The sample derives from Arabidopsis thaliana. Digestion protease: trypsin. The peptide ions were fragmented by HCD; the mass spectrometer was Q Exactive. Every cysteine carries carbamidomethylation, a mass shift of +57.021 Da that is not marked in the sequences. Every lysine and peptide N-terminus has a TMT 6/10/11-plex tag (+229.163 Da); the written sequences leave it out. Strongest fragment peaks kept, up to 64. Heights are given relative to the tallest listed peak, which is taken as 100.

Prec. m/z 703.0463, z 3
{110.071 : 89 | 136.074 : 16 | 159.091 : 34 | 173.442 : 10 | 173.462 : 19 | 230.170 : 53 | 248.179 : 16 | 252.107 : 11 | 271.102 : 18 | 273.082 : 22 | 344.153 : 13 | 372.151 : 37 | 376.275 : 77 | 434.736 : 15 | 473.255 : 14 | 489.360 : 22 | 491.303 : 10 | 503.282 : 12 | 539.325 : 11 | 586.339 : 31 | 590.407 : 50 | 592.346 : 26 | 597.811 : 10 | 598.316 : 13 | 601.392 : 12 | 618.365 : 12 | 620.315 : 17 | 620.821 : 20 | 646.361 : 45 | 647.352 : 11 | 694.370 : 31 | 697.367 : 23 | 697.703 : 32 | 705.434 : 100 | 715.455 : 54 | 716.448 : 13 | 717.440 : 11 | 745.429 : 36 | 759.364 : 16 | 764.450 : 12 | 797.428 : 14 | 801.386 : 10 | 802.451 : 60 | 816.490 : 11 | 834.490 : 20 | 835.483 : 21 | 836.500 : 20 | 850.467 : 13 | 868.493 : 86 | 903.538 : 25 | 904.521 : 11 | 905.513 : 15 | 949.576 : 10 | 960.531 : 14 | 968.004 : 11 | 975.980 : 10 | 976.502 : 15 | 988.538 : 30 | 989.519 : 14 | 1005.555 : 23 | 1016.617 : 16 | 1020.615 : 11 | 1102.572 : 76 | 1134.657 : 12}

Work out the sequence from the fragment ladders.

Charge 3+ and m/z 703.0463 put the neutral mass of the precursor at 2106.117 Da.

y series from the C-terminal end, starting value H2O + H+ (19.018):
y1 376.275: +357.257 = K(+229.16)
y2 489.360: +113.085 = L/I
y3 590.407: +101.047 = T
y4 705.434: +115.027 = D
y5 868.493: +163.059 = Y
y6 1005.555: +137.062 = H
Gap between the last y ion and the whole peptide (MH+): 1101.57 = an unresolved gap

b ladder from the N-terminus, baseline proton = 1.007:
b? 646.361: +645.354 = an unresolved gap
b? 745.429: +99.068 = V
b? 802.451: +57.022 = G
b? 988.538: +186.087 = W
b? 1102.572: +114.034 = N

These singly charged ions give only part of the sequence: {645.354}VGWNHYDTLK. L stands for leucine or isoleucine, which have the same mass.

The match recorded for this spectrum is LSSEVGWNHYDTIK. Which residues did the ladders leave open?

Gap 645.354 -> [TMT6plex]-LSSE (645.354)
The peptide's calculated mass is 2106.115 Da.

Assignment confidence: very high
Labelled peaks: 376.275 (y1), 489.360 (y2), 590.407 (y3), 705.434 (y4), 868.493 (y5), 1005.555 (y6), 503.282 (y6^2+), 646.361 (b4), 745.429 (b5), 802.451 (b6), 988.538 (b7), 1102.572 (b8), 620.315 (b9^2+), 759.364 (b11^2+), 618.365 (a4), 960.531 (a7), 697.367 (precursor-NH3^3+), 252.107 (internal NH), 110.071 (Imm-H), 136.074 (Imm-Y), 159.091 (Imm-W), 230.170 (tag ion), 620.821 (b9^2+ isotope), 697.703 (precursor-NH3^3+ isotope)